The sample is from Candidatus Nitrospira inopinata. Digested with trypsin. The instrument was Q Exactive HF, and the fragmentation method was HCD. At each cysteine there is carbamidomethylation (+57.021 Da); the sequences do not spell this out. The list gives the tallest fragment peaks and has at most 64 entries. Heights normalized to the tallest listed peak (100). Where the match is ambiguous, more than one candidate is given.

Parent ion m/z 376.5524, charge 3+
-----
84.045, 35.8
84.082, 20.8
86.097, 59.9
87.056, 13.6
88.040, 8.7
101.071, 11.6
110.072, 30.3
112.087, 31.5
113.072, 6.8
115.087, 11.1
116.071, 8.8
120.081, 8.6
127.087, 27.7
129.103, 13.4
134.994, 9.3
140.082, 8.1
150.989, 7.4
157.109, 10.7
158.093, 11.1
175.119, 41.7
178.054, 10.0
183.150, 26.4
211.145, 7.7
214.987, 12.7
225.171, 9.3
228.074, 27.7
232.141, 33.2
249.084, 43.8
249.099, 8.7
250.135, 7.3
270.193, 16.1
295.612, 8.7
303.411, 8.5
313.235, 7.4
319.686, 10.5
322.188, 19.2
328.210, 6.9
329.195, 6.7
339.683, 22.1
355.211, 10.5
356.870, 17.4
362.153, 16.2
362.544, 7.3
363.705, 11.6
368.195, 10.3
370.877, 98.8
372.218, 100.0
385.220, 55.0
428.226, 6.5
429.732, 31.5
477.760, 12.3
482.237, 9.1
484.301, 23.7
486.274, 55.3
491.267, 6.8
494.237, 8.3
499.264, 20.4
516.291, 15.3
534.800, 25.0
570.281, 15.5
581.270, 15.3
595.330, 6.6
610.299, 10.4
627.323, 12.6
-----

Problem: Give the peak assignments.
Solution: 84.045 imm. Q-NH3, 86.097 imm. L/I, 87.056 imm. N, 88.040 imm. D, 101.071 imm. Q, 112.087 imm. R-NH3, 127.087 b2-NH3^2, 157.109 y1-H2O, 158.093 y1-NH3, 175.119 y1, 232.141 y2, 250.135 b4^2, 270.193 b2, 363.705 y6-NH3^2, 368.195 b3-NH3, 370.877 precursor-NH3^3, 372.218 y6^2, 385.220 b3, 429.732 y7^2, 477.760 y8-NH3^2, 482.237 b4-NH3, 484.301 y4-NH3, 486.274 y8^2, 499.264 b4, 610.299 b5-NH3, 627.323 b5

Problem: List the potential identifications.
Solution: RIDNQLRGR [99%]

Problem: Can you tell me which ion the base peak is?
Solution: Ion: y6^2. m/z: 372.218. Corresponds to the last 6 residues (NQLRGR), charge 2+.